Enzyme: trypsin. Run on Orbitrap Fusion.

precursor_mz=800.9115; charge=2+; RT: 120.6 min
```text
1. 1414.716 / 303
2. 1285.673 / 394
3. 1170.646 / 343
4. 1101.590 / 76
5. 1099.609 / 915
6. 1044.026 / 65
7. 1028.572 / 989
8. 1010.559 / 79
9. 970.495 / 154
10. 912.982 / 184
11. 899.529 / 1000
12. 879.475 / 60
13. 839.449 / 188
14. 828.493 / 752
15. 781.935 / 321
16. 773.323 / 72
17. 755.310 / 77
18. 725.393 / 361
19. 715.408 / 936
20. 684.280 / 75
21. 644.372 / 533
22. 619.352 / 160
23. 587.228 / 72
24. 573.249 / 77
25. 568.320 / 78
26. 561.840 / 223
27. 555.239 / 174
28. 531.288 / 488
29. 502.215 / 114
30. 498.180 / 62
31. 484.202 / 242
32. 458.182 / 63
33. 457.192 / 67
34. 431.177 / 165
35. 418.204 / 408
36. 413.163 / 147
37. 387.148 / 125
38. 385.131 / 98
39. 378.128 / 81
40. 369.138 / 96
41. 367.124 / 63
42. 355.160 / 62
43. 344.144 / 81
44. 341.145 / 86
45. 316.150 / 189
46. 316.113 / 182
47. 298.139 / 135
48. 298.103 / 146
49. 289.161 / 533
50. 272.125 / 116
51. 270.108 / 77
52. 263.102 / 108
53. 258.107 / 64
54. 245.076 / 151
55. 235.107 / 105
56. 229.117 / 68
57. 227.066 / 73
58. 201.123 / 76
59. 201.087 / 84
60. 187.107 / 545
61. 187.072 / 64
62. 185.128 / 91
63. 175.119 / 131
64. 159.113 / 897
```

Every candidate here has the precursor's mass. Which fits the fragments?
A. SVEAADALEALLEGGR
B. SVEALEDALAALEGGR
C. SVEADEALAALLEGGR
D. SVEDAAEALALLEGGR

SVEDAAEALALLEGGR, choice D.

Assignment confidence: 99%
Peak identities:
159.11	a2
175.12	y1
185.13	int AL
187.07	int DA
187.11	b2
201.09	int AE
201.12	int VE-28
227.07	int ED-18
229.12	int VE
245.08	int ED
258.11	int DAA
272.13	int AAE
289.16	y3
298.10	int EDA-18
298.14	b3-18
316.11	int EDA
316.15	b3
344.14	int VED
387.15	int EDAA
413.16	b4-18
418.20	y4
431.18	b4
484.20	b5-18
502.22	b5
531.29	y5
555.24	b6-18
573.25	b6
644.37	y6
684.28	b7-18
715.41	y7
773.32	b8
828.49	y8
899.53	y9
1010.56	y10-18
1028.57	y10
1099.61	y11
1170.65	y12
1285.67	y13
1414.72	y14